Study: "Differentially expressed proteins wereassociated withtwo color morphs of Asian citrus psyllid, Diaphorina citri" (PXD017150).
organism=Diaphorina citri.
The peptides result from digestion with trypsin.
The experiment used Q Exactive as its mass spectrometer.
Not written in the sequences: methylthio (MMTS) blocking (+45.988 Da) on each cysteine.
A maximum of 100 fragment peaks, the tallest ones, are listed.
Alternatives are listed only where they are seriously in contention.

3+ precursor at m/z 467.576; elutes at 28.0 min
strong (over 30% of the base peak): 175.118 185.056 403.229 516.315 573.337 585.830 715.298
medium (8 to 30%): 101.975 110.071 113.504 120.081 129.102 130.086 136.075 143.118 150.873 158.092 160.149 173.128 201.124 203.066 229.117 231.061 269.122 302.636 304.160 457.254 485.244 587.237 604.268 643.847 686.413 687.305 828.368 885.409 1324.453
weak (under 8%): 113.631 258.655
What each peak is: y1+ at 175.12; y2+ at 304.16; y3+ at 403.23; y4+ at 516.32; y5+ at 573.34; y6+ at 686.41; y10++ at 585.83; b2+ at 231.06; b5+ at 587.24; b6+ at 715.30; b7+ at 828.37; b8+ at 885.41; y1-NH3+ at 158.09; a2+ at 203.07; a6+ at 687.31; internal-VE-CO at 201.12; internal-VE at 229.12; internal-AREQ at 485.24
Best hit: DDAREQLGIVER
Reliability: 99%
Mods: none
Chemical formula: C57H97N19O22
Calculated monoisotopic mass: 1399.7056 Da
Bond coverage: 8 of 11
Protein: Myosin heavy chain, muscle-like (LOC103512418, A0A3Q0IZQ4)
Order taken from the database: A3-E5